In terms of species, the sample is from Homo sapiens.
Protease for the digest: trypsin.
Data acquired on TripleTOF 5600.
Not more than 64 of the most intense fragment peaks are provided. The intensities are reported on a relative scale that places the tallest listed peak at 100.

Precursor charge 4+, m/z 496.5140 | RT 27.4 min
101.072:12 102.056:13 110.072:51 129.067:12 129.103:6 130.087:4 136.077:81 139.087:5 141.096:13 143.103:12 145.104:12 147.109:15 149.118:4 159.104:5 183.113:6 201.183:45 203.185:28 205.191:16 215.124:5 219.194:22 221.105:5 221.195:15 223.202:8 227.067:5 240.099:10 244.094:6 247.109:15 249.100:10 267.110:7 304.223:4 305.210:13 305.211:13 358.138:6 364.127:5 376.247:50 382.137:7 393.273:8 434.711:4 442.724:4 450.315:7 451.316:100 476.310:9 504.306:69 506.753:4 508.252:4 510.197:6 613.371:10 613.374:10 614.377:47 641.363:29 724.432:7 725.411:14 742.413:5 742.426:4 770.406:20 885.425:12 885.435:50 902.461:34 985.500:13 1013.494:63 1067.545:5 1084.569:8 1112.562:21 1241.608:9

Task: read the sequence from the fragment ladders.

Precursor at m/z 496.5140 and 4+, hence neutral mass 1982.027 Da.

From the C-terminus, the y series, with water plus one proton (19.018) as its origin:
y1 451.316: +432.298 = K(+304.21)
y2 614.377: +163.061 = Y
y3 742.426: +128.049 = Q
What is left from the last y ion to MH+: 1240.61 = a gap that this step does not resolve

The b ions, taken from the N-terminus, build up from a proton (1.007):
b1 376.247: +375.240 = A with the terminal +304.21
b2 504.306: +128.059 = Q
b3 641.363: +137.057 = H
b4 770.406: +129.043 = E
b5 885.435: +115.029 = D
b6 1013.494: +128.059 = Q
b7 1112.562: +99.068 = V
b8 1241.608: +129.046 = E
From the final b ion to the full peptide (MH+, water subtracted): 723.42 = a gap that this step does not resolve

Peptide match (itraq8)-AQHEDQVEQYK(itraq8); calc. mass 1982.032 Da.

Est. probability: 0.99
Assignments: imm H at 110.072, imm Y at 136.077, int DQ at 244.094, int HE at 267.110, whole tag at 305.211, b1 at 376.247, int HED at 382.137, b5-17^2 at 434.711, y1 at 451.316, a2 at 476.310, b2 at 504.306, a3 at 613.374, y2 at 614.377, b3 at 641.363, y3-17 at 725.411, a4 at 742.413, y3 at 742.426, b4 at 770.406, b5 at 885.435, a6 at 985.500, b6 at 1013.494, a7 at 1084.569, b7 at 1112.562, b8 at 1241.608